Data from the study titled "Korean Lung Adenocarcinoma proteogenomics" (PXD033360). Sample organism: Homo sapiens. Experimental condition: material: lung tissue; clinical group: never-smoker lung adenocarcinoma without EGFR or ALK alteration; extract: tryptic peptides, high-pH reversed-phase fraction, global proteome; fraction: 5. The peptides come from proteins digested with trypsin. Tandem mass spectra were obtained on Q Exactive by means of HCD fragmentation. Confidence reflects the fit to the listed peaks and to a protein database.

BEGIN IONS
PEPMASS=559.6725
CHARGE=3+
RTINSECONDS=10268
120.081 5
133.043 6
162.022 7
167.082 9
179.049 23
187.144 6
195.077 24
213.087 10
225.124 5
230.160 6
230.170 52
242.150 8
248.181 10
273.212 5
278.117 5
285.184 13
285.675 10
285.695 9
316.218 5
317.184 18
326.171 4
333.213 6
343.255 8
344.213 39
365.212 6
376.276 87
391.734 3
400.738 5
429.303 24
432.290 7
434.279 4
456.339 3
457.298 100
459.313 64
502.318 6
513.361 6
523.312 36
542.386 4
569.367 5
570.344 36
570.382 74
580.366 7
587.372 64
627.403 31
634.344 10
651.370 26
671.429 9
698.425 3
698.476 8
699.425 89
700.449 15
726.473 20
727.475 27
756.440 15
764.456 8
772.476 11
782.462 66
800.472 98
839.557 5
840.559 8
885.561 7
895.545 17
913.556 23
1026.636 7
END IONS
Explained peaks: y1+ +K(tmt) = 376.276; y2+ +M(ox) = 523.312; y3+ +Q = 651.370; y4+ +L = 764.456; b1+ +(tmt)-N = 344.213; b2+ +I = 457.298; b3+ +L = 570.382; b4+ +E = 699.425; b5+ +T = 800.472; b6+ +L = 913.556; b7+ +L = 1026.636; y2-CH4SO+ = 459.313; y3-CH4SO+ = 587.372; y3-NH3+ = 634.344; b5-H2O+ = 782.462; b6-H2O+ = 895.545; a1+ = 316.218; a2+ = 429.303; a3+ = 542.386; a4+ = 671.429; a5+ = 772.476; a6+ = 885.561; int LQ = 242.150; tag ion = 230.170
Best hit: (tmt)-NILETLLQM(ox)K(tmt) (confidence 99%)
Modifications: a TMT 6/10/11-plex tag on the N-terminus, oxidation on M9 and a TMT 6/10/11-plex tag on K10; Molecular formula: C69[13C]8H135N15[15N]2O21S; Calculated mass: 1675.9948 Da; Mass error: +0.5 ppm